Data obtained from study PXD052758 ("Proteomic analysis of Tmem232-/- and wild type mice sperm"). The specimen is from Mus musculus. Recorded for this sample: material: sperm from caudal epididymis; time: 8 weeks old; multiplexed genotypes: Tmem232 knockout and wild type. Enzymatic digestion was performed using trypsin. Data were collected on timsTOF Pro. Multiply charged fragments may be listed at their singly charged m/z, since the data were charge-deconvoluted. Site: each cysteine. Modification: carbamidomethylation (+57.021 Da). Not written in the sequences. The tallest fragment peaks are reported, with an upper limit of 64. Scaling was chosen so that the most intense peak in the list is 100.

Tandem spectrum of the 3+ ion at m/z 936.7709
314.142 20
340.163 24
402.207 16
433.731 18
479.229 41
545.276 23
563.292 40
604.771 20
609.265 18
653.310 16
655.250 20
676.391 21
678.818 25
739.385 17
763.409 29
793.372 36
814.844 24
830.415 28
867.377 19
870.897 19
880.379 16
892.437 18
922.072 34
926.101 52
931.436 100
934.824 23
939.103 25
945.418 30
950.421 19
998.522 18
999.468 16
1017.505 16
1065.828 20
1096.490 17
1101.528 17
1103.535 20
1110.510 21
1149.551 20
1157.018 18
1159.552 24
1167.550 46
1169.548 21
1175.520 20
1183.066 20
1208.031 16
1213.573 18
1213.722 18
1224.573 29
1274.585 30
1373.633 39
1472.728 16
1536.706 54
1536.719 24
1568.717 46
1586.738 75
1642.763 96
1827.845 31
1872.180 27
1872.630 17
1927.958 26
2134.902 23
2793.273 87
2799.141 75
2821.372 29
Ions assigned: 479.229 [y4], 739.385 [y6 +FI], 1101.528 [y9 +SQF], 1373.633 [y12 +TNG], 1827.845 [y17], 563.292 [b6], 676.391 [b7 +L], 763.409 [b8 +S], 1096.490 [b11 +M[Oxidation]AN[Deamidated]], 1167.550 [b12 +A], 1224.573 [b13 +G], 1536.706 [b16 +PNT], 678.818 [y12-NH3^2+], 545.276 [b6-H2O], 892.437 [b9-H2O], 1149.551 [b12-H2O], 1157.018 [b23-NH3^2+], 340.163 [internal AGPN]
Candidates, best first:
- HTGPGILSM[Oxidation]AN[Deamidated]AGPNTNGSQFFICTAK	more likely than not
- HTGPGILSM[Oxidation]ANAGPN[Deamidated]TNGSQFFICTAK	less likely
The peaks do not settle the modification site.
Protein: Peptidyl-prolyl cis-trans isomerase A (Ppia, P17742); Protein's organism: Mus musculus; Observed mass: 2807.291 Da